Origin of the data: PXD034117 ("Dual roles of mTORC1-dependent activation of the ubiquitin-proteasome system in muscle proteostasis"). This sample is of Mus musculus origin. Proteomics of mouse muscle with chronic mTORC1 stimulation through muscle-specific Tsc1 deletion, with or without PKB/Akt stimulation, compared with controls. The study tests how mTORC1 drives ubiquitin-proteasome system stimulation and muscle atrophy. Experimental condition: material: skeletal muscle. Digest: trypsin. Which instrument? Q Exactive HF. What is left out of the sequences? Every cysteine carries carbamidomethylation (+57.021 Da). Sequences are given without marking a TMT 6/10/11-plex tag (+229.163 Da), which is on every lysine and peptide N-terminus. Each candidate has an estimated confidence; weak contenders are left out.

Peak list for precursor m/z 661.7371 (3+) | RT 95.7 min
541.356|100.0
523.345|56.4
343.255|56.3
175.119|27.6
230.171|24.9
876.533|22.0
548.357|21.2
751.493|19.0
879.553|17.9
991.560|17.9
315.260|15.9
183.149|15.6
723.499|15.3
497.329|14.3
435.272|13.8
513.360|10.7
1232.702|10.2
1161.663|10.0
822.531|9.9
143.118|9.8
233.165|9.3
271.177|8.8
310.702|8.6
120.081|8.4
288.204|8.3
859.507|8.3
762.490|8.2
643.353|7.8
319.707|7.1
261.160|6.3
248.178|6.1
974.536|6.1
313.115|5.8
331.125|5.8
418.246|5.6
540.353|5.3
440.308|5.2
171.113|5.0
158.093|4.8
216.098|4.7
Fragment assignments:
120.081 → imm(F)
143.118 → int GL-CO
158.093 → y1-NH3
171.113 → int GL
175.119 → y1
216.098 → int NT
230.171 → intact tag
233.165 → int LF-CO
261.160 → int LF
271.177 → y2-NH3
288.204 → y2
313.115 → int DNT-H2O
315.260 → a1
331.125 → int DNT
343.255 → b1
418.246 → y3-NH3
435.272 → y3
440.308 → b2
513.360 → a3
523.345 → b3-H2O
541.356 → b3
548.357 → y4
723.499 → a5
751.493 → b5
762.490 → y6
822.531 → b6
859.507 → y7-NH3
876.533 → y7
879.553 → b7
974.536 → y8-NH3
991.560 → y8
1161.663 → y10
1232.702 → y11
Leading candidate: LPTPIAGLDNTILFLR
ID confidence: 99%
Chemical formula: C90[13C]4H156N21[15N]O24
Cleavages seen: 13 of 15
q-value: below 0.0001
Protein match: LIM and calponin homology domains-containing protein 1 (Limch1, Q3UH68)
Protein positions: 72-87
Organism: Mus musculus
Neutral mass: 1982.189 Da
Stretches of unproven order: P4-I5, T11-I12